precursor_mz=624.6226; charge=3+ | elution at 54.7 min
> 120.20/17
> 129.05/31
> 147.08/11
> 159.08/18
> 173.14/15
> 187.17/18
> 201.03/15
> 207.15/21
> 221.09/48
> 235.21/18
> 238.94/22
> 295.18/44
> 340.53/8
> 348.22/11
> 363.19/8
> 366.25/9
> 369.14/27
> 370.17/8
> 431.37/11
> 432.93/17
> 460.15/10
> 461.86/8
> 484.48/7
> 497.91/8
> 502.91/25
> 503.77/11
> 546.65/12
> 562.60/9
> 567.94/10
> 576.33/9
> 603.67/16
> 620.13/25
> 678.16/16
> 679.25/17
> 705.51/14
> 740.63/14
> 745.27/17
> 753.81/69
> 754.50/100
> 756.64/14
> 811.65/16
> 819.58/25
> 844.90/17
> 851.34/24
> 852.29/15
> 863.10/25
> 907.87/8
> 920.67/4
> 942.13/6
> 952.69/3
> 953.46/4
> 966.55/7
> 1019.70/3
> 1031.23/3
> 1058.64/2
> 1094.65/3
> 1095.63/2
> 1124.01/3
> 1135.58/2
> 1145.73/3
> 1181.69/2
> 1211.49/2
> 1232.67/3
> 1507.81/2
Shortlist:
  FSMPDLSKDSGMNVSEK (firm, 99%)
Bond coverage: 11 of 16 | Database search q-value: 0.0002 | Protein: Prickle-like protein 2 (Prickle2, Q80Y24) | Neutral mass: 1870.846 Da | Residues whose order the peaks leave open: D5-L6, S10-M12, N13-V14, S15-E16
Peak identities: 147.08: y1, 363.19: y3, 576.33: y5, 851.34: y8, 966.55: y9, 1094.65: y10, 1181.69: y11, 705.51: y13++, 753.81: y14++, 819.58: y15++, 863.10: y16++, 235.21: b2, 366.25: b3, 129.05: y1-H2O, 348.22: b3-H2O, 207.15: a2, 546.65: y15+++ or b10-NH3++, 120.20: imm(F), 852.29: y8 M+1, 1095.63: y10 M+1

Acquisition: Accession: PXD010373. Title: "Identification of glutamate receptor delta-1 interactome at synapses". The analysed material came from Mus musculus. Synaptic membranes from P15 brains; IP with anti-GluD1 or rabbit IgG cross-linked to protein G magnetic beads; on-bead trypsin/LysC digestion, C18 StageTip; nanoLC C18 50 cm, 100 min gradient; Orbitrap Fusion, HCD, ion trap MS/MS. Experimental condition: strain: Swiss; material: brain synaptic membrane fraction; time: postnatal day 15; extract: immunoprecipitation, on-bead tryptic digest. The digestion used trypsin. Peptides were fragmented with HCD and the spectra were recorded on Orbitrap Fusion Lumos. Fragments were measured at unit resolution, so match them within 0.5 m/z.